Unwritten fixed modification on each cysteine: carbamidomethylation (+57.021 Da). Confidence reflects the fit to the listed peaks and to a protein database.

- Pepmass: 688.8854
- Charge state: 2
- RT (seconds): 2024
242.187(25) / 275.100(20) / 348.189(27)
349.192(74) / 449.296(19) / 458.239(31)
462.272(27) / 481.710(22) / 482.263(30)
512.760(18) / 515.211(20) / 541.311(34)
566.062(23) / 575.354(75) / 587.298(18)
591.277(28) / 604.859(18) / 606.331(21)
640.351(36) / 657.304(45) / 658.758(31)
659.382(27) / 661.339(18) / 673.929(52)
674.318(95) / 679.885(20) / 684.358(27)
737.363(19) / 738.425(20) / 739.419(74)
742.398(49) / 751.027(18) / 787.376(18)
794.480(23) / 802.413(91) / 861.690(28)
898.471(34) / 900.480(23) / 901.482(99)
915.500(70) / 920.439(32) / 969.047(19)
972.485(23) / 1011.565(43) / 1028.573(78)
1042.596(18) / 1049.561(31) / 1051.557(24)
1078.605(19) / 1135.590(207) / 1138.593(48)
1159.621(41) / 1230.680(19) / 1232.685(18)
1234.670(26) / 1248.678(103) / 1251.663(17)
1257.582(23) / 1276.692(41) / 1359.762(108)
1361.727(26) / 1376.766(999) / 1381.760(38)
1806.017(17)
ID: KLSFYYLIMAK, probability 99%
Monoisotopic mass: 1375.7574 Da
Error: -0.8 ppm
Share of listed intensity explained: 58%
Cleavages seen: 9 of 10
Protein's organism: Homo sapiens
Assignments: y3 (349.192) | y4 (462.272) | y5 (575.354) | y6 (738.425) | y7 (901.482) | y9 (1135.590) | y10 (1248.678) | b2 (242.187) | b6 (802.413) | b7 (915.500) | b8 (1028.573) | b9 (1159.621) | b10 (1230.680) | b7-NH3 (898.471) | b8-NH3 (1011.565) | precursor-H2O^2 (679.885) | precursor (1376.766)

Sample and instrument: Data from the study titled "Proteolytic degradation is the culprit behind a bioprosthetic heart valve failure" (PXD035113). Biological source: Homo sapiens. The digestion used trypsin. Instrument used: maXis.